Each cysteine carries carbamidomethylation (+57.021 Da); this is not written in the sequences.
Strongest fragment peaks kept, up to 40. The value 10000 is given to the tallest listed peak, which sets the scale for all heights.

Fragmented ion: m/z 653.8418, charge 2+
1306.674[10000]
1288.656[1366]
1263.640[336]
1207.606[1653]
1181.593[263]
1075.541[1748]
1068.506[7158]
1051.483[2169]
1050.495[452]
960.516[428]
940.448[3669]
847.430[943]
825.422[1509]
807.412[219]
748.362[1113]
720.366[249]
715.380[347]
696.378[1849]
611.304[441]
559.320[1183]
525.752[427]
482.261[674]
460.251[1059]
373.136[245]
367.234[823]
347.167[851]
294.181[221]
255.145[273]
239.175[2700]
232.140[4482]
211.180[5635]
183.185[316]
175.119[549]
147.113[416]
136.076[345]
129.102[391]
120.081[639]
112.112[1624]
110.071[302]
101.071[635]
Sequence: [+26.0157]-VLQDEHVIDGR (prob. 0.65)
Neutral mass: 1305.669 Da
Interpreted peaks: 101.071 Q immonium, 110.071 H immonium, 175.119 y1, 211.180 a2, 232.140 y2, 239.175 b2, 347.167 y3, 367.234 b3, 373.136 int QDE, 460.251 y4, 482.261 b4, 525.752 y9-H2O++, 559.320 y5, 611.304 b5, 696.378 y6, 720.366 a6, 748.362 b6, 807.412 y7-H2O, 825.422 y7, 847.430 b7, 940.448 y8, 960.516 b8, 1050.495 y9-H2O, 1051.483 y9-NH3, 1068.506 y9, 1075.541 b9, 1181.593 y10, 1306.674 precursor

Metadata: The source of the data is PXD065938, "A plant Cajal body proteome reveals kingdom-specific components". The biological source of the sample is Nicotiana benthamiana. Experimental condition: material: leaf nuclear fractions and isolated Cajal bodies; extract: fluorescence-activated sorted nuclei and particles, crosslink reversed; method: label-free, Orbitrap Exploris 480, top20 HCD; pooled peak list. The protease used was trypsin. Fragment peaks have been charge-reduced to 1+ wherever their charge could be determined.